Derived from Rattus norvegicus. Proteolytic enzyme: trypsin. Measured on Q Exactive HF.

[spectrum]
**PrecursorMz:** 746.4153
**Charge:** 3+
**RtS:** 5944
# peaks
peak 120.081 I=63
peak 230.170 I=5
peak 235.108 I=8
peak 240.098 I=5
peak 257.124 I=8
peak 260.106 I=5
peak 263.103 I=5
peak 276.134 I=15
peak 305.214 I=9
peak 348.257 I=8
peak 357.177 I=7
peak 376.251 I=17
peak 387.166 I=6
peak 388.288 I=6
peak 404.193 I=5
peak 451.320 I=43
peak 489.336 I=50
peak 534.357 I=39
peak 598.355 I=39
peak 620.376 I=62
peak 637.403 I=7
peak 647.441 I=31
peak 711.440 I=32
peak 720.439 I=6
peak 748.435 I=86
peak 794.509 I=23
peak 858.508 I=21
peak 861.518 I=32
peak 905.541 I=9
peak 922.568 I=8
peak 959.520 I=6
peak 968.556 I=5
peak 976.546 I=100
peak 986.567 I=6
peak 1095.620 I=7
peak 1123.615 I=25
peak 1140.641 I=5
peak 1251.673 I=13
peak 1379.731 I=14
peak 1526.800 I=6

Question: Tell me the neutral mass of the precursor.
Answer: (m/z − 1.00728) × 3 = 2236.224 Da.

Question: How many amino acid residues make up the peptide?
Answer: 13 amino acid residues.

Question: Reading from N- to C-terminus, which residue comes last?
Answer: It is lysine (K).

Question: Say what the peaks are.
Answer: 451.320 y1, 598.355 y2, 711.440 y3, 858.508 y4, 986.567 y5, 376.251 b1, 489.336 b2, 620.376 b3, 748.435 b4, 861.518 b5, 976.546 b6, 1123.615 b7, 1251.673 b8, 1379.731 b9, 1526.800 b10, 534.357 y2-CH4SO, 647.441 y3-CH4SO, 794.509 y4-CH4SO, 922.568 y5-CH4SO, 959.520 b6-NH3, 348.257 a1, 720.439 a4, 1095.620 a7, 235.108 int. DF-CO, 257.124 int. QQ, 260.106 int. MQ, 263.103 int. DF, 276.134 int. FQ, 357.177 int. QLD, 404.193 int. FQQ, 120.081 imm F, 305.214 whole tag

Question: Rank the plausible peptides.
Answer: [TMTpro]-ALMQLDFQQFLM[Oxidation]K[TMTpro]
Assignment confidence: 99%

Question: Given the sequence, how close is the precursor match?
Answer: The calculated m/z is 746.4154, so the error is -0.2 ppm.

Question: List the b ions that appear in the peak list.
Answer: b1, b2, b3, b4, b5, b6, b7, b8, b9 and b10.

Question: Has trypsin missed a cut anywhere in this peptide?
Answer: Missed sites: 0.